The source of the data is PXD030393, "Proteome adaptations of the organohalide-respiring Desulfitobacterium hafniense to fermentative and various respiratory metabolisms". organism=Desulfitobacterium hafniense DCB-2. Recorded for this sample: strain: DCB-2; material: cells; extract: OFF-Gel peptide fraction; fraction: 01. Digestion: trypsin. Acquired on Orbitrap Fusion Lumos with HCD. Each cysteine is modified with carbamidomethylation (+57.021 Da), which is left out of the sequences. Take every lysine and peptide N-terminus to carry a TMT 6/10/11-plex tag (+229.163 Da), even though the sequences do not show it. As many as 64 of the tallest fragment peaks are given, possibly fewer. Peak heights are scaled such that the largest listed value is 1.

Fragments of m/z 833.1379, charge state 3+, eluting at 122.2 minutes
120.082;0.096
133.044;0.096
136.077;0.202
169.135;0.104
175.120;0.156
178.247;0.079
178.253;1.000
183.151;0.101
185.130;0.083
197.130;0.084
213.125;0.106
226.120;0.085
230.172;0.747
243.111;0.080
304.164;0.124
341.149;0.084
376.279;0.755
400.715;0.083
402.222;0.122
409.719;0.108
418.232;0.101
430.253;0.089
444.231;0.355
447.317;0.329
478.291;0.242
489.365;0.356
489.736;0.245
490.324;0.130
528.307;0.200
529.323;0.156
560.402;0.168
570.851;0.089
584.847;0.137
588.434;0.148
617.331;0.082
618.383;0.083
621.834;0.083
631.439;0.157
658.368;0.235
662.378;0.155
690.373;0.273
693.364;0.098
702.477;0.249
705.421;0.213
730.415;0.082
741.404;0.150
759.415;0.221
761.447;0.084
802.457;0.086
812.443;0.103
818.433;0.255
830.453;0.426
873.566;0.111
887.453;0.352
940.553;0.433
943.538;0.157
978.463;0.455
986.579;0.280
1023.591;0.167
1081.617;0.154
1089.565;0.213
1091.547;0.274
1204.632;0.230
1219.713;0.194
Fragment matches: y_1 = 376.279, y_2 = 489.365, y_3 = 588.434, y_4 = 702.477, y_7 = 1081.617, b_2 = 478.291, b_4 = 690.373, b_5 = 818.433, b_6 = 978.463, b_7 = 1091.547, b_8 = 1204.632, a_4 = 662.378, internal PDQ = 341.149, Imm-F = 120.082, Imm-C(cam) = 133.044, Imm-Y = 136.077, whole tag = 230.172
Ranked matches:
1. TFPDQCLLLVDTYNVLK: secure
Molecular formula: C109[13C]8H187N23[15N]2O32S
Error: +8.6 ppm
Backbone bonds with an ion: 11 of 16
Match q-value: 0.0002
Protein: Nicotinate phosphoribosyltransferase (Dhaf_0797, B8FWX4)
Order not fixed by the main ion series: T1-F2, P3-D4, L9-V10, D11-Y13